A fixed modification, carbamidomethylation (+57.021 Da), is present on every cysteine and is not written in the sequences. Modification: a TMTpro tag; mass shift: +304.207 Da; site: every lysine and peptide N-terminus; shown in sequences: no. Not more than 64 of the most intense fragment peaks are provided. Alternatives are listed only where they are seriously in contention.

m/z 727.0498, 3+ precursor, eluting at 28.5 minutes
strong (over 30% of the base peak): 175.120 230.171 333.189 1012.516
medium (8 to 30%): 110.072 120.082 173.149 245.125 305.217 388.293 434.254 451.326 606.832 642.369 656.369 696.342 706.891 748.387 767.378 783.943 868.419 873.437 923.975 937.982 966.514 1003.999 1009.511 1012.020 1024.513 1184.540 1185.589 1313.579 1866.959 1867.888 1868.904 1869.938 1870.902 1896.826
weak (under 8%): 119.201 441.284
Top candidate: EKECGVTATFDASR 0.99
PTMs: only the fixed ones | Elemental formula: C80[13C]14H153N21[15N]4O31S | Precursor mass error: +1.8 ppm | Backbone bonds with an ion: 10 of 13 | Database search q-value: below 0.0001 | Taxon: Mus musculus | Measured neutral mass: 2178.128 Da
Explained peaks: imm(F) = 120.082, y1 = 175.120, y2-NH3 = 245.125, whole tag = 305.217, y3 = 333.189, b1 = 434.254, b5++ = 606.832, b6++ = 656.369, y6 = 696.342, b7++ = 706.891, y7 = 767.378, y8 = 868.419, y13++ = 873.437, b11++ = 923.975, y10 = 1024.513, y11 = 1184.540, y12 = 1313.579

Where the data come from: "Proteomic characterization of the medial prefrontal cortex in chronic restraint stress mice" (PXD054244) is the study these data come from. Biological source: Mus musculus. Recorded for this sample: material: medial prefrontal cortex. For digestion, trypsin was used. Instrument for these spectra: Orbitrap Fusion Lumos.